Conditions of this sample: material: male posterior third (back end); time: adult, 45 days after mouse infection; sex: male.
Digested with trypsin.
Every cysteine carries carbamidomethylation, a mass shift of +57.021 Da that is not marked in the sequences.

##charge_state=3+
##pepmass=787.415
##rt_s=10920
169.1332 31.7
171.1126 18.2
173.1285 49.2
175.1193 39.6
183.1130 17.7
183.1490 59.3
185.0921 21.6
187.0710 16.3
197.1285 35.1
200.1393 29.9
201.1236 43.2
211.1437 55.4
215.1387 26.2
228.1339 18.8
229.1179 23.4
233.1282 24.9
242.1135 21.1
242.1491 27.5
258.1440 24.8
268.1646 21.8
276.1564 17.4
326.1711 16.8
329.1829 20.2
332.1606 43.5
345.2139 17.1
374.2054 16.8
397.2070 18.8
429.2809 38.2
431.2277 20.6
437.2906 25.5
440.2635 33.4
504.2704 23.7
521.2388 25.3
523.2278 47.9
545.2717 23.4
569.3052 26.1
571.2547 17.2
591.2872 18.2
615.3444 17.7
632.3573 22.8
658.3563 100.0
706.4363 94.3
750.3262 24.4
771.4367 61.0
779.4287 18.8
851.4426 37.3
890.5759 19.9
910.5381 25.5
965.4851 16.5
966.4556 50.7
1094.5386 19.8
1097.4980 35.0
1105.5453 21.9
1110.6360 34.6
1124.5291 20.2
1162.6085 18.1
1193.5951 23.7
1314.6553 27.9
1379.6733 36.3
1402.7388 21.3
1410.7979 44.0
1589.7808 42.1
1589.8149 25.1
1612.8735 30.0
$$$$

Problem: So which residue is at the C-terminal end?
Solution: K, that is, lysine.

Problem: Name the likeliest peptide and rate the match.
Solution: IPYAVNIPLGEVEDAFKLDEK
Est. probability: 0.99

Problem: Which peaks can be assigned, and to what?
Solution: 183.1490 -> a2 | 211.1437 -> b2 | 258.1440 -> y2-H2O | 268.1646 -> internal PLG | 276.1564 -> y2 | 332.1606 -> internal PYA | 374.2054 -> b3 | 397.2070 -> internal PLGE | 431.2277 -> internal PYAV | 504.2704 -> y4 | 545.2717 -> internal PYAVN | 615.3444 -> y5-NH3 | 632.3573 -> y5 | 658.3563 -> b6 | 771.4367 -> b7 | 779.4287 -> y6 | 965.4851 -> y8 | 1094.5386 -> y9 | 1193.5951 -> y10 | 1379.6733 -> y12 | 1589.8149 -> y14

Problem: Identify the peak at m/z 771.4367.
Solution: The peak at m/z 771.4367 belongs to b7, i.e. the first 7 residues (IPYAVNI), charge 1+.

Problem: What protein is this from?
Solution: Rhodanese domain-containing protein (G4VPN9), residues 80 to 100 (not unique: other genes encoding it, 1).

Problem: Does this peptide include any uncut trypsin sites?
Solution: Count: 1. Location: after K17.